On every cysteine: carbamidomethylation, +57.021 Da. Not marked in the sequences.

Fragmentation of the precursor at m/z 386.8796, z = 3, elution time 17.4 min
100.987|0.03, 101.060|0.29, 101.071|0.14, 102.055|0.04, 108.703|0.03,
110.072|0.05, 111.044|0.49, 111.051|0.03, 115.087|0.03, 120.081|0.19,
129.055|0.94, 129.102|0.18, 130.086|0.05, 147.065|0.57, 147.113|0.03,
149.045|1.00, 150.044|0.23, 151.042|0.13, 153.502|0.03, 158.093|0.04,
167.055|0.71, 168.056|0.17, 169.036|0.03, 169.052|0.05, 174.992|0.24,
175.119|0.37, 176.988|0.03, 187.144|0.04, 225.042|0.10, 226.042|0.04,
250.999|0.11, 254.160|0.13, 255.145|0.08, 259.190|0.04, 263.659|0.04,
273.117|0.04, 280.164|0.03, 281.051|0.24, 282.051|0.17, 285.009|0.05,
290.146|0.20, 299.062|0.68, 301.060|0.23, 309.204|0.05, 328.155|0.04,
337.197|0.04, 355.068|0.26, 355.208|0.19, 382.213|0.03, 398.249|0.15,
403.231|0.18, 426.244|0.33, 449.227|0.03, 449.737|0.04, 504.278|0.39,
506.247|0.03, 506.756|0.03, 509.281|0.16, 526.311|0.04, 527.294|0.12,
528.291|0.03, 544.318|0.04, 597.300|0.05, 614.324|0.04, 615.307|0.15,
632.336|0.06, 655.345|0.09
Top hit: RPTATQTIDR
Reliability: 99%
Mods: none | Molecular formula: C47H83N17O17 | Calculated mass: 1157.6153 Da | Cleavages seen: 8 of 9 | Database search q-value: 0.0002
Peak assignments: 101.071 is immonium Q; 158.093 is y1-NH3; 175.119 is y1; 254.160 is b2; 255.145 is b5-H2O^2; 273.117 is y2-NH3; 290.146 is y2; 337.197 is b3-H2O; 355.208 is b3; 398.249 is a4; 403.231 is y3; 426.244 is b4; 504.278 is y4; 509.281 is b5-H2O; 527.294 is b5; 614.324 is y5-H2O; 615.307 is y5-NH3; 632.336 is y5; 655.345 is b6

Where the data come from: Protein cleavage by trypsin. The mass spectrometer used was Q Exactive HF, with HCD as the fragmentation method.